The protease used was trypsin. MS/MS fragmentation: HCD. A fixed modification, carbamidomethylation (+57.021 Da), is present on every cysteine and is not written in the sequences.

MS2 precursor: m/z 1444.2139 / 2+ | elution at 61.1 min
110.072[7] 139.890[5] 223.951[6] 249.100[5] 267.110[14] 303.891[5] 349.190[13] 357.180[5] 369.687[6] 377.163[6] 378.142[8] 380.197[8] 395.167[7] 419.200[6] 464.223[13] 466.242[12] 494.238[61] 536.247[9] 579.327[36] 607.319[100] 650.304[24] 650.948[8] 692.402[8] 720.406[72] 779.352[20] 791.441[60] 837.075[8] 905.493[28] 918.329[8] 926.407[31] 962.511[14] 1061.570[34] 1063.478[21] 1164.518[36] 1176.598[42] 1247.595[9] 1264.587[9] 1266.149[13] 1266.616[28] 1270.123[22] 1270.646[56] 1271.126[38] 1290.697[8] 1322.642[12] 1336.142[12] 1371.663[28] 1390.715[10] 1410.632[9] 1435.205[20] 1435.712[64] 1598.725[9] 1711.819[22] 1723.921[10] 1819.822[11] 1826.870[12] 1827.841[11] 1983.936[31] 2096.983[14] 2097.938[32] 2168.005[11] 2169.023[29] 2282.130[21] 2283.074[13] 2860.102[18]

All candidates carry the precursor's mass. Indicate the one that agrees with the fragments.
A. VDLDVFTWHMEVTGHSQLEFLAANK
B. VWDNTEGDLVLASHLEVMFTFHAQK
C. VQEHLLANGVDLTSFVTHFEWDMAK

C
Compare the matched b and y ions: 1 for A, 0 for B and 25 for C.

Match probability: 0.99
Peak labels: 110.072: imm(H), 249.100: internal-EH-H2O, 267.110: internal-EH, 349.190: y3+, 357.180: b3+, 380.197: internal-EHL, 395.167: internal-QEH, 464.223: y4+, 466.242: a4+, 494.238: b4+, 579.327: a5+, 607.319: b5+, 650.304: y5+, 720.406: b6+, 779.352: y6+, 791.441: b7+, 905.493: b8+, 926.407: y7+, 962.511: b9+, 1061.570: b10+, 1063.478: y8+, 1164.518: y9+, 1176.598: b11+, 1270.123: b22++, 1390.715: b13+, 1410.632: y11+, 1435.205: prec-H2O++, 1435.712: prec-NH3++, 1598.725: y13+, 1711.819: y14+, 1723.921: b16+, 1826.870: y15+, 2096.983: y18+, 2168.005: y19+